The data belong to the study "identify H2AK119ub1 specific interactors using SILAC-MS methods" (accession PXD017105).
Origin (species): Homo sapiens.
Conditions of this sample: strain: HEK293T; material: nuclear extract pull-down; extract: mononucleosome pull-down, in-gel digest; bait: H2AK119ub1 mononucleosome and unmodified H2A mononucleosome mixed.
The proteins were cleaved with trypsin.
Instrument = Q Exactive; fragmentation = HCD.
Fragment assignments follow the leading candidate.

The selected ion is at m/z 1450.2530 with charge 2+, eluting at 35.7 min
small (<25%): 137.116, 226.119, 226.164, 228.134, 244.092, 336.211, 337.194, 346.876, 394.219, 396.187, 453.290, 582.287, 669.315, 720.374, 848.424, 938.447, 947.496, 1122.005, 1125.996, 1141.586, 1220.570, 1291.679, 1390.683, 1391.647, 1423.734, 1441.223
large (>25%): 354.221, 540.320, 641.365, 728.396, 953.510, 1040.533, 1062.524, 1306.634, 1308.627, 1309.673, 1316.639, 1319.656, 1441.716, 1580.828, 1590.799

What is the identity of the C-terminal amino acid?
It is lysine (K).

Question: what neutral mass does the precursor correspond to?
2898.491 Da, i.e. (m/z − 1.00728) × 2.

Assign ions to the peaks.
| m/z | ion |
|---|---|
| 137.116 | y_1-H2O |
| 226.119 | int(PQ) |
| 226.164 | y_2 |
| 228.134 | int(QV) |
| 336.211 | y_3-H2O |
| 337.194 | y_3-NH3 |
| 354.221 | y_3 |
| 394.219 | b_3 |
| 453.290 | y_4 |
| 540.320 | y_5 |
| 582.287 | int(PATSPQ) |
| 641.365 | y_6 |
| 720.374 | b_7 |
| 728.396 | y_7 |
| 848.424 | b_8 |
| 947.496 | b_9 |
| 953.510 | y_9 |
| 1040.533 | y_10 |
| 1062.524 | b_10 |
| 1141.586 | y_11 |
| 1291.679 | y_13-H2O |
| 1309.673 | y_13 |
| 1319.656 | b_13 |
| 1441.223 | p-H2O++ |
| 1441.716 | p-NH3++ |
| 1580.828 | y_16 |
| 1590.799 | b_16 |

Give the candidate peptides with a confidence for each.
#1 K[+8.0142]QEGPATQVDSAVGTLPATSPQSTSVQAK[+8.0142] (near certain, 99%)

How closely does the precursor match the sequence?
Using the theoretical m/z of 1450.2525, one obtains an error of +0.3 ppm.

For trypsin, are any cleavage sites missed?
There are none.